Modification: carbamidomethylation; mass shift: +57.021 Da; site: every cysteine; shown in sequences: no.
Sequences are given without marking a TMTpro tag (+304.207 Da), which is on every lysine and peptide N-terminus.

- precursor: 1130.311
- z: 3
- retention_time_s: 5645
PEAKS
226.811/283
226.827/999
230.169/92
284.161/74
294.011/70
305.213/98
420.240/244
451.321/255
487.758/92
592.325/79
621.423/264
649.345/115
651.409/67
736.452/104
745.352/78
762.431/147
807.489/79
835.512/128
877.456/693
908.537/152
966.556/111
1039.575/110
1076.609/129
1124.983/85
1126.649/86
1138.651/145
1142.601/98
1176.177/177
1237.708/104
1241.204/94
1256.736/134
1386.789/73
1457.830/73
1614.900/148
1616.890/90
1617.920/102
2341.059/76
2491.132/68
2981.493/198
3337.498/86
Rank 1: DATGIDPVSLIAFDKVVMTADAVK (confidence 99%)
PTMs: only the fixed ones
Elemental formula: C134[13C]21H257N29[15N]6O45S
Theoretical neutral mass: 3387.9145 Da
Backbone bonds with an ion: 16 of 23
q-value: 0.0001
Labelled peaks:
  451.32 y(1)
  621.42 y(3)
  736.45 y(4)
  807.49 y(5)
  908.54 y(6)
  1039.58 y(7)
  1138.65 y(8)
  1237.71 y(9)
  835.51 y(10)++
  966.56 y(12)++
  1256.74 y(18)++
  420.24 b(1)
  592.33 b(3)
  649.35 b(4)
  762.43 b(5)
  877.46 b(6)
  1386.79 b(11)
  1457.83 b(12)
  1076.61 b(15)++
  1241.20 b(18)++
  1142.60 b(9)-H2O
  284.16 internal PVS
  305.21 whole tag

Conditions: The peptides result from digestion with trypsin. Instrument: Orbitrap Fusion Lumos.